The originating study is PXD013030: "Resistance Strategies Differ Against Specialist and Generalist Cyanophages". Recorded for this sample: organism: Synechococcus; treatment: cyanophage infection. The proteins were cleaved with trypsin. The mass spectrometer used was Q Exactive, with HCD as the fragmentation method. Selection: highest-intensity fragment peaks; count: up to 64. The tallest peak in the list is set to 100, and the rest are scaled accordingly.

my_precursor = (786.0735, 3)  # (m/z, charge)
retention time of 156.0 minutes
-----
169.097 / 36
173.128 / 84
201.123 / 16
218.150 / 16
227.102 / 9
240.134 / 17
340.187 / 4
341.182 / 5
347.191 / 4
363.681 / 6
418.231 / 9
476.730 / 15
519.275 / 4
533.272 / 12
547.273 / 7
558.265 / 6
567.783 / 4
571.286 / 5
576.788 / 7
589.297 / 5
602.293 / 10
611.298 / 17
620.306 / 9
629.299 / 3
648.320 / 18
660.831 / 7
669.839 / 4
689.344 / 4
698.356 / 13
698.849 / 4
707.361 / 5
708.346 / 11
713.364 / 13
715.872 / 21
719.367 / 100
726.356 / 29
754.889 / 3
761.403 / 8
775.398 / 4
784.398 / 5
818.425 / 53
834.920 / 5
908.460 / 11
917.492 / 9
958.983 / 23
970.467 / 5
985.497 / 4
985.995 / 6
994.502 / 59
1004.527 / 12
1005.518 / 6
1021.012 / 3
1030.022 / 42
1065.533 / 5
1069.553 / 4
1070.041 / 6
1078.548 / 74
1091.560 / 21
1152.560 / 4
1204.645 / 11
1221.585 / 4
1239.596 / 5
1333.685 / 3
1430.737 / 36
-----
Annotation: int. PA (169.097), a2 (173.128), b2 (201.123), y2 (218.150), int. PE (227.102), int. PAA (240.134), int. PEI (340.187), int. PAAT (341.182), y3 (347.191), y4 (418.231), y5 (547.273), b11-18(2+) (567.783), b11(2+) (576.788), int. PAATFT (589.297), y6 (648.320), y14-17(2+) (707.361), y14(2+) (715.872), y21(3+) (719.367), y7 (761.403), y15-18(2+) (775.398), y15(2+) (784.398), y8 (818.425), y16(2+) (834.920), y17(2+) (908.460), y9 (917.492), y18(2+) (958.983), y19-18(2+) (985.497), y19-17(2+) (985.995), y19(2+) (994.502), y10 (1004.527), b20(2+) (1005.518), y20-18(2+) (1021.012), y20(2+) (1030.022), b21(2+) (1070.041), y21(2+) (1078.548), y11 (1091.560), b11 (1152.560), y12 (1204.645), y13 (1333.685), y14 (1430.737)
Leading candidate: SIPAATFTHPEISSVGLTEAEAK (prob. 99%)
PTMs: none
Theoretical neutral mass: 2355.1958 Da
Backbone bonds with an ion: 20 of 22
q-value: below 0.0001